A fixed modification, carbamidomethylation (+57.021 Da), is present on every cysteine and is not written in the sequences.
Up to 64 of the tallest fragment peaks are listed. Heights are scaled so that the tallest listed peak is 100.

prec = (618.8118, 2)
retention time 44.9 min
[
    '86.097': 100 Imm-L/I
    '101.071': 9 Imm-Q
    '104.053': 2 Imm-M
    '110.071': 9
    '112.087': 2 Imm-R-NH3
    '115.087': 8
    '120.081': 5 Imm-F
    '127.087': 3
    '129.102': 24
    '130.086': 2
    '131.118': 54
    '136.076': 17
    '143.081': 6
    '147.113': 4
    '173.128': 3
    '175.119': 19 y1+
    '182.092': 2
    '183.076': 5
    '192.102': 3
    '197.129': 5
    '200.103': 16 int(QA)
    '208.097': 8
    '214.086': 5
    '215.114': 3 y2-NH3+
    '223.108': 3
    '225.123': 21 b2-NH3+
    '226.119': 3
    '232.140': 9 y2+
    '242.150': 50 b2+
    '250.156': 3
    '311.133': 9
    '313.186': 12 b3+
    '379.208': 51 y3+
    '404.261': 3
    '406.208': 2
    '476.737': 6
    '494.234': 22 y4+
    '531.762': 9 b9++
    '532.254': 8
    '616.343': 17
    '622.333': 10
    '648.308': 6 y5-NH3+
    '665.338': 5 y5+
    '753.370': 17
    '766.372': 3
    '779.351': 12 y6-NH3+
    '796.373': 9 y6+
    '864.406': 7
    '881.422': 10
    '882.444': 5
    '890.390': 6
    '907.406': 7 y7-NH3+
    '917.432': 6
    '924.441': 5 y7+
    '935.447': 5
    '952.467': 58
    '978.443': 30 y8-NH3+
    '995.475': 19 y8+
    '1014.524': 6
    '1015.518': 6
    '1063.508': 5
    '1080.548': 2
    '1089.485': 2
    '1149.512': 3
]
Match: LQAQMK[Carbamyl]DFGR
Reliability: 90%
PTMs: carbamylation on K6; Molecular formula: C52H85N17O16S; Intensity explained: 54%; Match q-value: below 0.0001; Neutral mass: 1235.609 Da; Order not fixed by the main ion series: L1-Q2

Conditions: This sample is of Dreissena polymorpha origin. The protein sample was treated with trypsin for digestion. Spectra were acquired on Q Exactive HF.